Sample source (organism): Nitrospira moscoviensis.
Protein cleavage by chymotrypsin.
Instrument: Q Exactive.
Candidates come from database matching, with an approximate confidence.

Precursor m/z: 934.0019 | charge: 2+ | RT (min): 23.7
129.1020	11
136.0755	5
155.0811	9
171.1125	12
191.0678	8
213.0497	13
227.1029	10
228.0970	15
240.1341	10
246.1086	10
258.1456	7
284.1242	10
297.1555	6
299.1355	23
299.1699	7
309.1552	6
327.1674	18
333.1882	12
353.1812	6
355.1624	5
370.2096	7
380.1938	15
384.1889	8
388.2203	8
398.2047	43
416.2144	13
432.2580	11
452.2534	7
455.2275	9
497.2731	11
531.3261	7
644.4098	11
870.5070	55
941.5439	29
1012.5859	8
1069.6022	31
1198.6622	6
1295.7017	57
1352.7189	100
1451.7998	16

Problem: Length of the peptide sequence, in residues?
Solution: Number of residues: 20.

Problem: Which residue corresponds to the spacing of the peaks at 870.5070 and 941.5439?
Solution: The observed gap, 71.0369, agrees with the residue mass of alanine (A), 71.0371.

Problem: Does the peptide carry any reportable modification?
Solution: No, nothing to report.

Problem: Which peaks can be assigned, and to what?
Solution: 333.1882 [y3], 432.2580 [y4], 531.3261 [y5], 644.4098 [y6], 870.5070 [y8], 941.5439 [y9], 1012.5859 [y10], 1069.6022 [y11], 1295.7017 [y13], 1352.7189 [y14], 1451.7998 [y15], 171.1125 [b2], 258.1456 [b3], 416.2144 [b5], 240.1341 [b3-H2O], 297.1555 [b4-H2O], 398.2047 [b5-H2O], 497.2731 [b6-H2O], 388.2203 [a5], 155.0811 [int GP], 227.1029 [int PE], 228.0970 [int SGT-H2O], 246.1086 [int SGT], 284.1242 [int GPE], 355.1624 [int PEGA]

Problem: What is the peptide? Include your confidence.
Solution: VASGTVGPEGAAPELVVRGT [very high]